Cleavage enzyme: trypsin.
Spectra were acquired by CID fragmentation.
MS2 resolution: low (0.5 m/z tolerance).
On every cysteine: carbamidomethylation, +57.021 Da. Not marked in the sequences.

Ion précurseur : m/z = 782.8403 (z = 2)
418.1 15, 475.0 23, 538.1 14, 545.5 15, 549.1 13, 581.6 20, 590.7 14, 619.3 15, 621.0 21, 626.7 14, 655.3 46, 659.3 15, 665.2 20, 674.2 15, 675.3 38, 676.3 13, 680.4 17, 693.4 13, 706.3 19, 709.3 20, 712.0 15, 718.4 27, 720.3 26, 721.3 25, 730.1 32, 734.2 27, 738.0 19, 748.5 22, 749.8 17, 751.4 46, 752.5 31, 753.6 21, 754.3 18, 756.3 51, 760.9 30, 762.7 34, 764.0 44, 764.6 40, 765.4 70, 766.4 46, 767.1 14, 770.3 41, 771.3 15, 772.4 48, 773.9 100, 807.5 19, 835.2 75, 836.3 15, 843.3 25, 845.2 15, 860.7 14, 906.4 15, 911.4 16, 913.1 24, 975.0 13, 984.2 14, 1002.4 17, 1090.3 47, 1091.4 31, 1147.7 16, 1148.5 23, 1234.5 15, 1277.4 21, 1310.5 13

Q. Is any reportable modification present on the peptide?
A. No, there is none to report.

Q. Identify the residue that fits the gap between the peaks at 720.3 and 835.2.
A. The two peaks differ by 114.9; this matches aspartate (D), residue mass 115.0.

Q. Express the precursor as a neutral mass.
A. In daltons, 1563.666, from (m/z − 1.00728) × 2.

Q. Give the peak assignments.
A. y(5) 619.3 | y(6) +T 720.3 | y(7) +D 835.2 | y(8) +A 906.4 | y(10) +PS 1090.3 | y(12) +SG 1234.5 | y(13)^2+ +D 675.3 | b(5) 475.0 | b(7) +PS 659.3 | b(8) +A 730.1 | b(9) +D 845.2 | b(13) 1277.4 | b(4) or y(7)^2+ 418.1 | precursor-18^2+ 773.9 | y(7) iso1 836.3 | y(10) iso1 1091.4

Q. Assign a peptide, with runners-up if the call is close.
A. SQDSGPSADTSEDLR [99%]

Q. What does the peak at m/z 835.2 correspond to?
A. mz=835.2; ion=y(7); description=the last 7 residues (DTSEDLR), charge 1+